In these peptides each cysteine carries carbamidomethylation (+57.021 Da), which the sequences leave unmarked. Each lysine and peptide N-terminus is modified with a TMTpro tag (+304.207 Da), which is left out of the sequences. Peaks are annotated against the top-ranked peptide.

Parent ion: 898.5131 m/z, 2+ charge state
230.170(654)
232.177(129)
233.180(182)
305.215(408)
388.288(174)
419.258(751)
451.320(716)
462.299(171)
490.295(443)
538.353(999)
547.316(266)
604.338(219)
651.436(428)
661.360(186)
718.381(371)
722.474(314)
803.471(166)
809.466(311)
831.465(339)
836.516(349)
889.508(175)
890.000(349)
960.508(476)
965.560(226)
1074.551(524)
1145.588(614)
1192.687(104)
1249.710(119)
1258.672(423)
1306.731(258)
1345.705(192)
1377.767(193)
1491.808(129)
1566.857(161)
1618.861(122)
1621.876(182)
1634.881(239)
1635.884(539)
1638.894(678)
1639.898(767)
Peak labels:
y2	538.353
b1	419.258
y1	451.320
b10	1145.588
b9	1074.551
b8	960.508
b2	490.295
y3	651.436
b11	1258.672
intact tag	305.215
b6	718.381
prec-17^2	890.000
y5	836.516
b7	831.465
y4	722.474
b3	547.316
y11	1306.731
y6	965.560
b4	604.338
y12	1377.767
b12	1345.705
b5	661.360
prec-18^2	889.508
a2	462.299
a7	803.471
y10	1249.710
y9	1192.687
Rank 1: NAGGGGLENALSK (secure)
PTMs: only the fixed ones
Formula: C64[13C]14H132N18[15N]4O25
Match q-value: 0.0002
Source protein: Immunity-related GTPase family Q protein (IRGQ, Q8WZA9)
Position in protein: 356-368
Organism: Homo sapiens
Neutral mass: 1795.012 Da
Order not fixed by the main ion series: none

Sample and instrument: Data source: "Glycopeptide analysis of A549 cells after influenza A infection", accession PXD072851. The protease used was trypsin. The fragments were produced by HCD.